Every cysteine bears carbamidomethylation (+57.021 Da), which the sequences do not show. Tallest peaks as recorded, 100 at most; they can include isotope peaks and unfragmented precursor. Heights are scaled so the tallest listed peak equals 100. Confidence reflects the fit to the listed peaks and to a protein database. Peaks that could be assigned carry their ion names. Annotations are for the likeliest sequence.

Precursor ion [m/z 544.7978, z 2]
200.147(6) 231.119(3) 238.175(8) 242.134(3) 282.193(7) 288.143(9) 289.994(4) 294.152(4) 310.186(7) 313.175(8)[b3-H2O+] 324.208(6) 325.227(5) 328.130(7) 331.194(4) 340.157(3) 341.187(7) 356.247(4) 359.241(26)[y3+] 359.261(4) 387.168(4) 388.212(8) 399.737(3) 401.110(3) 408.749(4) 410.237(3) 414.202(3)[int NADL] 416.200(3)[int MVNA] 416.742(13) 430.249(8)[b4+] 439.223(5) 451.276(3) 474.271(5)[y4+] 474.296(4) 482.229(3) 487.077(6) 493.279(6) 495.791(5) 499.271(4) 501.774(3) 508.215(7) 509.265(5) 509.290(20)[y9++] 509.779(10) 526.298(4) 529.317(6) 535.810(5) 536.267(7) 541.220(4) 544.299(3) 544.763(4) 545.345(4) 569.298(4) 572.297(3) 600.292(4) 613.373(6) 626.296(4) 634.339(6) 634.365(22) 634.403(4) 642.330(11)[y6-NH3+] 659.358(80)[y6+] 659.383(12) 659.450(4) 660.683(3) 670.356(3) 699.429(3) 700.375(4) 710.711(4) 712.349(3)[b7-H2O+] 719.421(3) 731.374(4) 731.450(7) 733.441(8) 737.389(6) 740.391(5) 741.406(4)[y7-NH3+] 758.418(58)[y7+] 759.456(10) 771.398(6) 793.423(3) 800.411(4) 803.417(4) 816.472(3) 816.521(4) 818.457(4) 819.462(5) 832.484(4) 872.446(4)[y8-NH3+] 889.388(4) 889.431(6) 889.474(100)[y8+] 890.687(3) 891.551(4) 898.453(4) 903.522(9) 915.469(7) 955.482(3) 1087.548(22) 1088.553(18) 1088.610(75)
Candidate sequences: {"AKMVNADLAR": "99%"}
Mass error: +0.2 ppm | Share of listed intensity explained: 38% | Bonds covered: 6 of 9 | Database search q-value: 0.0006 | Order taken from the database: N5-A6, L8-R10

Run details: The sample was taken from Arabidopsis thaliana. Enzymatic digestion was performed using trypsin. The instrument was timsTOF Pro, and the fragmentation method was CID.